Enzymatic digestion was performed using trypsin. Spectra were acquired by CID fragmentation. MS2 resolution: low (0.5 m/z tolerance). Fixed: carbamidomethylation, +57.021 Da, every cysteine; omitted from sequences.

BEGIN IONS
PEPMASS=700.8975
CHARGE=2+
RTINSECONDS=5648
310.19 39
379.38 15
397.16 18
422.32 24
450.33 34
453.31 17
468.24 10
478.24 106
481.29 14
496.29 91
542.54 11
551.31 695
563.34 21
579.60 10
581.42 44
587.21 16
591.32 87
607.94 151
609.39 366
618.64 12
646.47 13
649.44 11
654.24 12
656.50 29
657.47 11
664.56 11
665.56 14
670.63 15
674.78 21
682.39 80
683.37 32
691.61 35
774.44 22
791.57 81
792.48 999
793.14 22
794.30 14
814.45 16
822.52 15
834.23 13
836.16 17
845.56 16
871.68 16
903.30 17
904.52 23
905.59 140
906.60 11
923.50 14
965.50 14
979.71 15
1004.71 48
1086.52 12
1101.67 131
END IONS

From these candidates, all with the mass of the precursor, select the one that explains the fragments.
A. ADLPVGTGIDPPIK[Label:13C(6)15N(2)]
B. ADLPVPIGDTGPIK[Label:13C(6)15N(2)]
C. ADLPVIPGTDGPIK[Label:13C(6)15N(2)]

C; ADLPVIPGTDGPIK[Label:13C(6)15N(2)]. Number of matched b and y ions: 10 for A, 11 for B and 13 for C.

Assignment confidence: confident, 99%
Explained peaks: 422.32 (y(4)); 478.24 (b(5)-H2O); 496.29 (b(5)); 551.31 (y(11)²⁺); 581.42 (a(6)); 591.32 (b(6)-H2O); 607.94 (y(12)²⁺); 609.39 (b(6)); 656.50 (y(13)-H2O²⁺); 774.44 (y(8)-H2O); 792.48 (y(8)); 905.59 (y(9)); 906.60 (y(9)+i); 1004.71 (y(10)); 1101.67 (y(11))